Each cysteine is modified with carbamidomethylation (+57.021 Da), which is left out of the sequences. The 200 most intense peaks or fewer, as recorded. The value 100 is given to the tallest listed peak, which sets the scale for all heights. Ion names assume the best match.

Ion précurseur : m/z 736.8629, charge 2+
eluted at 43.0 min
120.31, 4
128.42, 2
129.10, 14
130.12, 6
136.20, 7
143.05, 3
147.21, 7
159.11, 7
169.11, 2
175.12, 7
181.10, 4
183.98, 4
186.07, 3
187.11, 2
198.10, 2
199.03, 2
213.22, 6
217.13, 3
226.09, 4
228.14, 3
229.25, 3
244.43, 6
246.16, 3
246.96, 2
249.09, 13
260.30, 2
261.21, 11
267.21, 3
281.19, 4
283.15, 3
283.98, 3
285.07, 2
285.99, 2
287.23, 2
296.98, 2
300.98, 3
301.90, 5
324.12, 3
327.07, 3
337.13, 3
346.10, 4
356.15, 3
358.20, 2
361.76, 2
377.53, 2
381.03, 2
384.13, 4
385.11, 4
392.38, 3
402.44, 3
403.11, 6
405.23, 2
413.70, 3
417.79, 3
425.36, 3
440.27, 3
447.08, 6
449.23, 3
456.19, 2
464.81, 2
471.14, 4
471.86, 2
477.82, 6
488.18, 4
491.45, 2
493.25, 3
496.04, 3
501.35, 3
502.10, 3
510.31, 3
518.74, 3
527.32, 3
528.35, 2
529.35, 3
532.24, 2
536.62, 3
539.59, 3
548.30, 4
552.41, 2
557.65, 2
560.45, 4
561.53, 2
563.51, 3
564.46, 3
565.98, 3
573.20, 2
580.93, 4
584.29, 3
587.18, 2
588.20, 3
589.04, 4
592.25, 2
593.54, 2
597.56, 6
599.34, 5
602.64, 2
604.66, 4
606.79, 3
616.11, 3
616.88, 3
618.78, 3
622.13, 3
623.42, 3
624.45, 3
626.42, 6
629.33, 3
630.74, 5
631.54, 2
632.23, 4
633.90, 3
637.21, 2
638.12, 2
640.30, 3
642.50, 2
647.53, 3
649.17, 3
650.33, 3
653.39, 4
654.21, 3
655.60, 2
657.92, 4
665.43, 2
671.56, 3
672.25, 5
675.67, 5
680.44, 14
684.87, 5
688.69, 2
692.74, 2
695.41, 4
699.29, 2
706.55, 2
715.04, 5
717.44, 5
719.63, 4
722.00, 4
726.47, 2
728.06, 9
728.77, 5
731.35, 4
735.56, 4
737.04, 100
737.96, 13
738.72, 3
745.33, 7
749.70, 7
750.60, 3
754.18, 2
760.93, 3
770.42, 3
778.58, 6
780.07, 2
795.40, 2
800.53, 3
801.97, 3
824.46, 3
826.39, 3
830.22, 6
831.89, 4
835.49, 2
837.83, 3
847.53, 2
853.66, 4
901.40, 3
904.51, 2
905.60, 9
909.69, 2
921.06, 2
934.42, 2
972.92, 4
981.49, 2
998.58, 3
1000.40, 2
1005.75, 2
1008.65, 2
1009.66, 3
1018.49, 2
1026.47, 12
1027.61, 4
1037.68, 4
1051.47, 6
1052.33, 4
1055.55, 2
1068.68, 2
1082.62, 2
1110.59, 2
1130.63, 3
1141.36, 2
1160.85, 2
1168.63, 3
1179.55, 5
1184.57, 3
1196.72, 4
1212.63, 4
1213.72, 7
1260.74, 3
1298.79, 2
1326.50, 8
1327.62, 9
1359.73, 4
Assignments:
| m/z | ion |
|---|---|
| 147.21 | y1 +K |
| 261.21 | y2 +N |
| 447.08 | y3 +W |
| 548.30 | y4 +T |
| 695.41 | y5 +F |
| 824.46 | y6 +E |
| 1196.72 | y9 +SER |
| 1359.73 | y10 +Y |
| 680.44 | y10²⁺ |
| 493.25 | b4 |
| 778.58 | b6 +RE |
| 1026.47 | b8 +FT |
| 1212.63 | b9 +W |
| 1326.50 | b10 +N |
| 129.10 | y1-H2O |
| 346.10 | b3-H2O |
| 249.09 | a2 |
| 728.06 | precursor-H2O²⁺ |
| 120.31 | immonium F |
| 136.20 | immonium Y |
| 159.11 | immonium W |
| 1027.61 | b8 M+1 |
Proposed sequence: IYSEREFTWNK
Confidence: almost certain, 99%
Runners-up: none
Modified residues: none; Molecular formula: C68H97N17O20; Monoisotopic mass: 1471.7096 Da; Error: +1.1 ppm; Explained intensity: 18%; Backbone bonds with an ion: 9 of 10; Measured neutral mass: 1471.711 Da; Order taken from the database: S3-E4

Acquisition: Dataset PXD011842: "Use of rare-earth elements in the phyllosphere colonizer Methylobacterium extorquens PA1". The sample was sourced from Methylorubrum extorquens PA1. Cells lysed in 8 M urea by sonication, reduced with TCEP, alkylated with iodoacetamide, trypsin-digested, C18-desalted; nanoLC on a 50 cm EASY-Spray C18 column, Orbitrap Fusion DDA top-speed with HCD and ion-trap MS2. Conditions of this sample: strain: PA1; material: bacterial cells; setting: in planta (Arabidopsis thaliana phyllosphere). Enzymatic digestion was performed using trypsin. Instrument: Orbitrap Fusion, HCD. Fragments were measured at unit resolution, so match them within 0.5 m/z.